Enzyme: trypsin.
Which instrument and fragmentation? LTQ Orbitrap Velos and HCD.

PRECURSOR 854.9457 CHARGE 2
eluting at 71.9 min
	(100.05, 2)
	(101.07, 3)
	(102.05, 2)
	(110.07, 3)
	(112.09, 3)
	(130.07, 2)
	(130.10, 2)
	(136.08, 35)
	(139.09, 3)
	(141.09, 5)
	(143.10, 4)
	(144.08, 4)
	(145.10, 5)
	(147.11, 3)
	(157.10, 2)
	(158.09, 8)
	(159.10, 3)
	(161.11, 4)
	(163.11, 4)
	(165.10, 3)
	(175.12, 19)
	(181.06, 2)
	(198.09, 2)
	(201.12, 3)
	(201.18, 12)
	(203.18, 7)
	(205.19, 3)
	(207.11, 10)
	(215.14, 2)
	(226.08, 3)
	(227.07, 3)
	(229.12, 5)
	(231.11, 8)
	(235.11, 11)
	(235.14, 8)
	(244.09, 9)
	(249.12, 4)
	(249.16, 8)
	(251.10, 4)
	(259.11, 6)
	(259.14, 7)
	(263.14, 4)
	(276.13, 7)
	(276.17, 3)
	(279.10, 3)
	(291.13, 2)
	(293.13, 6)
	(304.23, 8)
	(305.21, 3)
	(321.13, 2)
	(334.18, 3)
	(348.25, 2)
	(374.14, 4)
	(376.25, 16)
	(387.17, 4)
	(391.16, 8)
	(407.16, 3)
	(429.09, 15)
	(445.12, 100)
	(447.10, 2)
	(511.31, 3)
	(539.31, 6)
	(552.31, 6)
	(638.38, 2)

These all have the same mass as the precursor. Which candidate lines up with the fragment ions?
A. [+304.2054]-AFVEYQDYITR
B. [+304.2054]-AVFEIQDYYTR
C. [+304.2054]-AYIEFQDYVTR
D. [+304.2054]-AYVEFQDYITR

[+304.2054]-AYVEFQDYITR, candidate D. Ion matches (b and y): 5 for A, 3 for B, 4 for C and 7 for D.

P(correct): 99%
Matched peaks: 175.12 is y1, 276.17 is y2, 552.31 is y4, 334.18 is y5^2, 376.25 is b1, 539.31 is b2, 638.38 is b3, 158.09 is y1-NH3, 259.14 is y2-NH3, 348.25 is a1, 511.31 is a2, 391.16 is int(FQD), 407.16 is int(QDY), 101.07 is immonium Q, 102.05 is immonium E, 112.09 is immonium R-NH3, 136.08 is immonium Y, 305.21 is intact tag